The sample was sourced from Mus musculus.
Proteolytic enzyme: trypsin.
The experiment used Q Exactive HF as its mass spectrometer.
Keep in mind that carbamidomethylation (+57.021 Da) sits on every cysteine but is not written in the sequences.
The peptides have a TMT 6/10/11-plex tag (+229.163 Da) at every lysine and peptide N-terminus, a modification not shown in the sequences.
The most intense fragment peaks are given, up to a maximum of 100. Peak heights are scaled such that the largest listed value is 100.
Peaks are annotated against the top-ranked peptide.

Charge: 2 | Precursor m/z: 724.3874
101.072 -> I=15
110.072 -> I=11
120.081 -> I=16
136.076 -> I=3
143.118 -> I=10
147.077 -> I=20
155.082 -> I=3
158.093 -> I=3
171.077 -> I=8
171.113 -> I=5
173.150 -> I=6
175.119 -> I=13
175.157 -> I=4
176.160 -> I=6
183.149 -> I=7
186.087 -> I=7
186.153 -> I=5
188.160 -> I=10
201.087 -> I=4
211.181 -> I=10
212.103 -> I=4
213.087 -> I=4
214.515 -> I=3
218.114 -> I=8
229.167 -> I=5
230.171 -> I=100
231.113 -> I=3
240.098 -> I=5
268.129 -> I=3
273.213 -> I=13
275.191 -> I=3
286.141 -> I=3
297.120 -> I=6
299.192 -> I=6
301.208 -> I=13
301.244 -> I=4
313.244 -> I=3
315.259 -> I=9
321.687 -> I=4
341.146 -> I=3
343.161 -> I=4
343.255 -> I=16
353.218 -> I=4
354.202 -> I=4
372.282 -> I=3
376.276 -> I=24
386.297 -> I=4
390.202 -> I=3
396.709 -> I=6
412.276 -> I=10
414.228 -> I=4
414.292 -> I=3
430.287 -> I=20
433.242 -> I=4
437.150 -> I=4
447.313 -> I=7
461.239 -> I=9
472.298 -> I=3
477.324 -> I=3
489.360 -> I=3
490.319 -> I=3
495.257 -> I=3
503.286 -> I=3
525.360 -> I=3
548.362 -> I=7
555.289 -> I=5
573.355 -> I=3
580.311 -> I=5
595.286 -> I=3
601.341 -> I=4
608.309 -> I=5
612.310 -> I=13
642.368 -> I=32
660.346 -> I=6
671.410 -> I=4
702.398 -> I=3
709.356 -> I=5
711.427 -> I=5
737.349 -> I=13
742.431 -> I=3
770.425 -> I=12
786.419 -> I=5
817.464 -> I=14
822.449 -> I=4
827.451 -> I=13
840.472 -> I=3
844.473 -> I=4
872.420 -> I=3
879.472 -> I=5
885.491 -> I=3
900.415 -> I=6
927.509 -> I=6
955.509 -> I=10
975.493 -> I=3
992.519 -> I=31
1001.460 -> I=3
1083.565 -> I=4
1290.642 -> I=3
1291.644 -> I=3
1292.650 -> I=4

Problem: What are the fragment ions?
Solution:
  376.276 y1+ +K
  447.313 y2+ +A
  548.362 y3+ +T
  711.427 y4+ +Y
  840.472 y5+ +E
  301.208 b1+ +A
  461.239 b2+ +C
  608.309 b3+ +F
  737.349 b4+ +E
  900.415 b5+ +Y
  1001.460 b6+ +T
  430.287 y2-NH3+
  273.213 a1+
  433.242 a2+
  580.311 a3+
  709.356 a4+
  872.420 a5+
  437.150 int CFE
  120.081 Imm-F
  136.076 Imm-Y
  230.171 intact tag

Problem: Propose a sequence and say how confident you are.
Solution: ACFEYTAK (99%)

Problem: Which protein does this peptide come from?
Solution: Integrin alpha-6 (Itga6, Q61739), residues 501 to 508 (not unique: other genes encoding it, 1).

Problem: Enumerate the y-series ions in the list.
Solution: y1, y2, y3, y4 and y5.